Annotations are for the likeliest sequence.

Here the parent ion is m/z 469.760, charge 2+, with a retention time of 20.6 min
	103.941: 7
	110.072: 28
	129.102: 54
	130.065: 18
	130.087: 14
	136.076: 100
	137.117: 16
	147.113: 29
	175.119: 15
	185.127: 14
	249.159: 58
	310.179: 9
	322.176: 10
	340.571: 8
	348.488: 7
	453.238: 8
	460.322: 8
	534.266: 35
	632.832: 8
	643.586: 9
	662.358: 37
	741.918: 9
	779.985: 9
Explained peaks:
m/z 147.11: y1
m/z 310.18: y2
m/z 534.27: y4
m/z 662.36: y5
m/z 129.10: y1-H2O
m/z 130.09: y1-NH3
m/z 249.16: a2
m/z 110.07: imm H
m/z 136.08: imm Y
Sequence: YIKSHYK 98%
Modifications: none
Molecular formula: C45H67N11O11
Calculated monoisotopic mass: 937.5022 Da
Matched intensity: 71%
Cleavages seen: 4 of 6
Source protein: Histone H1.0 (H1-0, P07305)
Position in protein: 53-59
Species: Homo sapiens
Order taken from the database: Y1-I2, S4-H5

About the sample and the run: The sample derives from Homo sapiens. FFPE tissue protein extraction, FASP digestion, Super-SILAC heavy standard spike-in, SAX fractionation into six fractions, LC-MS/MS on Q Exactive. Proteins were subjected to digestion with trypsin. Which fragmentation method? HCD.